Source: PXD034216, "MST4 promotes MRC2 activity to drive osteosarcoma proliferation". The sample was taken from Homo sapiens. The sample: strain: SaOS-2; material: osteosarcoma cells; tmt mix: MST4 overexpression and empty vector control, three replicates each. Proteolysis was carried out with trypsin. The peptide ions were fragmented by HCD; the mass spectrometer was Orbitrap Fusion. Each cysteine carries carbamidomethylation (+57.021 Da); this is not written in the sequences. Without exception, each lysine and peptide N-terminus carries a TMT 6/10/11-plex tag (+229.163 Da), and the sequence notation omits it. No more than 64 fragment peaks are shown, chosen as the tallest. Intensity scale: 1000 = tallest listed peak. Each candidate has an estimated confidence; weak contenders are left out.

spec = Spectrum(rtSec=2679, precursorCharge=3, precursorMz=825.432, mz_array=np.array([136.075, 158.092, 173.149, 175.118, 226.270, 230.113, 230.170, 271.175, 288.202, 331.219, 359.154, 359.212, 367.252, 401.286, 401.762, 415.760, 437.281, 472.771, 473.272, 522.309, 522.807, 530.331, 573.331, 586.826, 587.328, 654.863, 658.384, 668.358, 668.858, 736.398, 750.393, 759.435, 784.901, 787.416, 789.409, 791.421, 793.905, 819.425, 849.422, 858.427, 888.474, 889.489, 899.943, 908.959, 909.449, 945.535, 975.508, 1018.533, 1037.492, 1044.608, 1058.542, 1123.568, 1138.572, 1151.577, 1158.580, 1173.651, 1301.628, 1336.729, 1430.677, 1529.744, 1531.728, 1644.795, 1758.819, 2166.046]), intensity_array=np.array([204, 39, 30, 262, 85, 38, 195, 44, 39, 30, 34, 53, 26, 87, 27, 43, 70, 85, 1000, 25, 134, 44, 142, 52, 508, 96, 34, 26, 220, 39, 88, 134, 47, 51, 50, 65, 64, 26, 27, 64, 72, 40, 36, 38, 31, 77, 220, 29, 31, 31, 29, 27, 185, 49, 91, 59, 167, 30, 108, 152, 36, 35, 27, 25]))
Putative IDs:
#1 EKNDVEYYSETQELLR (confidence 0.99)
PTMs: only the fixed ones
Molecular formula: C103[13C]8H174N24[15N]2O37
Intensity explained: 79%
Bonds covered: 15 of 15
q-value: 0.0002
Source protein: Ubiquitin carboxyl-terminal hydrolase CYLD (CYLD, Q9NQC7)
Measured neutral mass: 2473.274 Da
Marked peaks:
| m/z | ion |
|---|---|
| 175.118 | y(1) |
| 288.202 | y(2) |
| 401.286 | y(3) |
| 530.331 | y(4) |
| 658.384 | y(5) |
| 759.435 | y(6) |
| 888.474 | y(7) |
| 975.508 | y(8) |
| 1138.572 | y(9) |
| 1301.628 | y(10) |
| 1430.677 | y(11) |
| 1529.744 | y(12) |
| 1758.819 | y(14) |
| 1058.542 | y(15)^2 |
| 359.212 | b(1) |
| 415.760 | b(3)^2 |
| 945.535 | b(4) |
| 473.272 | b(4)^2 |
| 1044.608 | b(5) |
| 522.807 | b(5)^2 |
| 1173.651 | b(6) |
| 587.328 | b(6)^2 |
| 668.858 | b(7)^2 |
| 750.393 | b(8)^2 |
| 793.905 | b(9)^2 |
| 858.427 | b(10)^2 |
| 908.959 | b(11)^2 |
| 1037.492 | b(13)^2 |
| 158.092 | y(1)-NH3 |
| 271.175 | y(2)-NH3 |
| 784.901 | b(9)-H2O^2 |
| 849.422 | b(10)-H2O^2 |
| 899.943 | b(11)-H2O^2 |
| 331.219 | a(1) |
| 819.425 | p-H2O^3 |
| 230.113 | int. TQ |
| 359.154 | int. ETQ |
| 136.075 | Y immonium |
| 230.170 | intact tag |